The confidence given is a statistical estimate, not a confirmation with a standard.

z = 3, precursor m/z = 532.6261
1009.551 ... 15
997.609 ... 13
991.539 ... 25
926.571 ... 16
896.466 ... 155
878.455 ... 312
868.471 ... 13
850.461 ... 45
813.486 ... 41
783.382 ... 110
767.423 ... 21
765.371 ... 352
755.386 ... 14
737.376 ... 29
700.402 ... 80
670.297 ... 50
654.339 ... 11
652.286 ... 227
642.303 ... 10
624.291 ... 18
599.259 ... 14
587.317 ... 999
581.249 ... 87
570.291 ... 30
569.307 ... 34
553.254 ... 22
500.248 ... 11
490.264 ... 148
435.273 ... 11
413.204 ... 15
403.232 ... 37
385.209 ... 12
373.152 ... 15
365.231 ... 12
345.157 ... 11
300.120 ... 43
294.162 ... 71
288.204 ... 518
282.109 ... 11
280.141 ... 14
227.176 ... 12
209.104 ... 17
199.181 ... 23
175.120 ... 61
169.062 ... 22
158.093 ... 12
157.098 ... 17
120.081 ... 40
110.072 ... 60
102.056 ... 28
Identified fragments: 587.32 (y5), 288.20 (y2), 765.37 (b8-H2O), 878.46 (b9-H2O), 652.29 (b7-H2O), 896.47 (b9), 490.26 (y4), 783.38 (b8), 581.25 (b6-H2O), 700.40 (y6), 294.16 (y5 2+), 175.12 (y1), 110.07 (Imm-H), 670.30 (b7), 300.12 (int(PSD)), 813.49 (y7), 120.08 (Imm-F), 403.23 (y3), 569.31 (y5-H2O), 570.29 (y5-NH3), 102.06 (a1), 991.54 (b10-H2O), 199.18 (int(LL-CO)), 169.06 (b2-H2O), 209.10 (int(AH)), 926.57 (y8), 1009.55 (b10), 373.15 (b4-H2O), 413.20 (int(LPSD)), 280.14 (int(AHA)), 755.39 (a8), 599.26 (b6), 868.47 (a9), 997.61 (y9), 227.18 (int(LL)), 158.09 (y1-NH3), 435.27 (int(HALL)), 282.11 (int(PSD-H2O)), 642.30 (a7)
Suggested sequence: EGGFAHALLLPSDLR (firm)
Formula: C72H114N20O21; Precursor mass error: +6.1 ppm; Share of listed intensity explained: 95%; Taxon: Homo sapiens

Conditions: Sample organism: Homo sapiens. Conditions of this sample: strain: U2OS; material: cells; method: Q Exactive HF; fraction: F2. The proteins were cleaved with trypsin. Precursors were fragmented using HCD.